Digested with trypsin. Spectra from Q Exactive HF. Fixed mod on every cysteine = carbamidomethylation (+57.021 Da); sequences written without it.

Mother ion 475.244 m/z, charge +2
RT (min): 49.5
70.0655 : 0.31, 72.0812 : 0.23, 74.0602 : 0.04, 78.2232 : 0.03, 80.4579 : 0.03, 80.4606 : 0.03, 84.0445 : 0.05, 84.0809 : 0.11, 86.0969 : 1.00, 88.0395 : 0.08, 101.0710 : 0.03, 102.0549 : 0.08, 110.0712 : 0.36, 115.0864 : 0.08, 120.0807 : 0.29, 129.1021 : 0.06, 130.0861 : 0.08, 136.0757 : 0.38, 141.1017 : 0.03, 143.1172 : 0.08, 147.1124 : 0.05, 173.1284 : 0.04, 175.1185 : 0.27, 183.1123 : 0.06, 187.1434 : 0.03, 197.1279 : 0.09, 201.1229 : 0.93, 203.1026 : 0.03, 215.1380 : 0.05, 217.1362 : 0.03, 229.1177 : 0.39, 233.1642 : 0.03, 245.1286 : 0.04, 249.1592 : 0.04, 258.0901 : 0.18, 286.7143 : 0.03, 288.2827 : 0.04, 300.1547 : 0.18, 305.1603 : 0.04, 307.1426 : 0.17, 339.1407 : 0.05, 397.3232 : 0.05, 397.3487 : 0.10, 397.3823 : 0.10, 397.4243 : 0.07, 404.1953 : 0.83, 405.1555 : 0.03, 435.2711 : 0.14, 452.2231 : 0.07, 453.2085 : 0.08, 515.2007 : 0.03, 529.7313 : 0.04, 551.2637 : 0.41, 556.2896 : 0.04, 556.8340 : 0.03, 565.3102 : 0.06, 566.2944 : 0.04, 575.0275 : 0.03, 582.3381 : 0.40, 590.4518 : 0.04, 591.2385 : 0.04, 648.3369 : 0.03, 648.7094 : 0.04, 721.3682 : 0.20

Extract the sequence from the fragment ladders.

Taking the precursor at m/z 475.244 with its charge of 2+, we get a neutral mass of 948.473 Da.

y ladder from the C-terminus, baseline water + proton = 19.018:
y1 147.1124: +128.0946 = K
y2 307.1426: +160.0302 = C(+57.02)
y3 404.1953: +97.0527 = P
y4 551.2637: +147.0684 = F
y6 721.3682: +170.1045 = a mass that would fit A + V, or G + L/I
Intact peptide (MH+) less the final y ion: 228.11 = a mass that would fit D + L/I, or E + V, or M + P

b ions: N-terminus first, starting mass one proton (1.007):
b2 229.1177: +228.1104 = a mass that would fit D + L/I, or E + V, or M + P
b3 300.1547: +71.0370 = A

The complement of y 551.2637 lies 99.07 from b 300.1547: V

Together the steps give <228.1104>AVFPCK, with each open stretch written as its mass.

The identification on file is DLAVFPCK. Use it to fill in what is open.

228.1104 Da is DL, whose residues add up to 228.111.
The whole peptide comes to 948.474 Da, against 948.473 measured.

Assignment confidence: high, 99%
Peak annotations: imm(L/I) (86.0969), a2 (201.1229), y3 (404.1953), y4 (551.2637), b2 (229.1177), imm(P) (70.0655), imm(F) (120.0807), imm(V) (72.0812), y6 (721.3682), b3 (300.1547), int PC (258.0901), y2 (307.1426), imm(K-NH3) (84.0809), y1-NH3 (130.0861), a1 (88.0395), y1-H2O (129.1021), y1 (147.1124), int FP (245.1286), int FPC (405.1555)